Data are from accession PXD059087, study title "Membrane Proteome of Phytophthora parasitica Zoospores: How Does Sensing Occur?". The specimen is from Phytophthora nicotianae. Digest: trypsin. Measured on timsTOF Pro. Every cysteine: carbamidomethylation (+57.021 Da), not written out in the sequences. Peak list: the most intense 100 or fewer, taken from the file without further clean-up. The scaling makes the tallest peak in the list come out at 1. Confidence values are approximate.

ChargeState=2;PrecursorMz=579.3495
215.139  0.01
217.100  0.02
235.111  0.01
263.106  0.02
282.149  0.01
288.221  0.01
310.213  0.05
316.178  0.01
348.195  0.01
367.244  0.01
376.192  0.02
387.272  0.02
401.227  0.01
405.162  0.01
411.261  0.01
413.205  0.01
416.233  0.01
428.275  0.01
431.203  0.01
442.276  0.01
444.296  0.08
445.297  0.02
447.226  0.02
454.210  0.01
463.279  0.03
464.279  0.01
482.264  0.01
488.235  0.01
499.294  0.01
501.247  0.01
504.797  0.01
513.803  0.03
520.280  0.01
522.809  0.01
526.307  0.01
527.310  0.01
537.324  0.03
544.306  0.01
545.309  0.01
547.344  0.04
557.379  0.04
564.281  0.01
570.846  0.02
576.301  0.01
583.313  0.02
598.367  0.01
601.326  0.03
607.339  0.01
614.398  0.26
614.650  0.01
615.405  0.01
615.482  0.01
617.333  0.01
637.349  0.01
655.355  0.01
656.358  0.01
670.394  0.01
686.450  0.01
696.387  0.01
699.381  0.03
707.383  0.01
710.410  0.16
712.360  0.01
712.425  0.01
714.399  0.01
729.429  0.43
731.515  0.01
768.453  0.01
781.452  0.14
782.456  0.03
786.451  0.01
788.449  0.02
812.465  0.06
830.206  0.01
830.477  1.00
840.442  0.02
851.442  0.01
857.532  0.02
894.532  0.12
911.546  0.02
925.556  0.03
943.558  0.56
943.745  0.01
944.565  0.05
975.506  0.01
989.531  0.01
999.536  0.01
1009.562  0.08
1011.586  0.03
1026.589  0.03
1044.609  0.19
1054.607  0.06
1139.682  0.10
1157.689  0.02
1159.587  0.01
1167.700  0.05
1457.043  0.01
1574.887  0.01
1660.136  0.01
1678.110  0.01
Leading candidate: LTITDGLGVIR
Confidence: almost certain, 99%
Modified residues: none; Formula: C51H92N14O16; Calculated monoisotopic mass: 1156.6816 Da; Precursor mass error: +2.5 ppm; Share of listed intensity explained: 68%; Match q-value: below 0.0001; Measured neutral mass: 1156.684 Da; Order not fixed by the main ion series: V9-R11
Annotated peaks:
mz,ion
830.477,y8
943.558,y9
729.429,y7
614.398,y6
1044.609,y10
444.296,y4
812.465,y8-H2O
310.213,b3-H2O
944.565,y9 13C
557.379,y5
513.803,y10-H2O²⁺
1026.589,y10-H2O
463.279,y9-H2O²⁺
925.556,y9-H2O
601.326,b6
583.313,b6-H2O
1157.689,precursor
445.297,y4 13C
387.272,y3
570.846,precursor-NH3²⁺
411.261,b4-H2O
696.387,b7-H2O
714.399,b7
215.139,b2
544.306,b5
545.309,b5 13C
522.809,y10²⁺
615.405,y6 13C
Looks chimeric with: FDLAYTSVLK, 2+, precursor 578.82. Ions: b2 263.106, b4 447.226, y5 547.344, y6 710.410, y7 781.452, y8 894.532, y9 1009.562